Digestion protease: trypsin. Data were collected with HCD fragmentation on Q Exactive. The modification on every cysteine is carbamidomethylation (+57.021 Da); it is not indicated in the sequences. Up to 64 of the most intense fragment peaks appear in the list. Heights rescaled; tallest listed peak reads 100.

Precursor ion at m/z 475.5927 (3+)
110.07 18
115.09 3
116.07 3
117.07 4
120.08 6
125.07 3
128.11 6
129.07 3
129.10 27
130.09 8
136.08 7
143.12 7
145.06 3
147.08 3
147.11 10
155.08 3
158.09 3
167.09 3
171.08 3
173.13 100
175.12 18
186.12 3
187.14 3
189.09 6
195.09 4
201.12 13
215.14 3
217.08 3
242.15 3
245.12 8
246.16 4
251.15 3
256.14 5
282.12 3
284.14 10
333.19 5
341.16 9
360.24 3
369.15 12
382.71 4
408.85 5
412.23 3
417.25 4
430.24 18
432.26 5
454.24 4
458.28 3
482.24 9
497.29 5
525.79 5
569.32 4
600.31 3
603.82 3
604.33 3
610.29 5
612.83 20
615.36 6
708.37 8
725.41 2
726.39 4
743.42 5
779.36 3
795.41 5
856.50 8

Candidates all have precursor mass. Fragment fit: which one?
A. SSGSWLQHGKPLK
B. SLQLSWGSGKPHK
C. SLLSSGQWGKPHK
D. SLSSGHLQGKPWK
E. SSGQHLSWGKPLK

Best fit: D
For the b and y ions, the match counts are 1 for A, 3 for B, 3 for C, 10 for D and 2 for E.

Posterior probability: 99%
Assignments:
110.07 → imm(H)
117.07 → int SG-CO
129.10 → y1-H2O
130.09 → y1-NH3
145.06 → int SG
147.11 → y1
167.09 → int GH-CO
173.13 → a2
186.12 → int GK
195.09 → int GH
201.12 → b2
242.15 → int LQ
251.15 → int HL
256.14 → int PW-CO
282.12 → int SGH
284.14 → int PW
333.19 → y2
369.15 → int SSGH
412.23 → y3-H2O
430.24 → y3
497.29 → y8^2+
525.79 → y9^2+
603.82 → y11-H2O^2+
604.33 → y11-H2O^2+ iso1
612.83 → y11^2+
615.36 → y5
726.39 → y6-NH3
743.42 → y6
856.50 → y7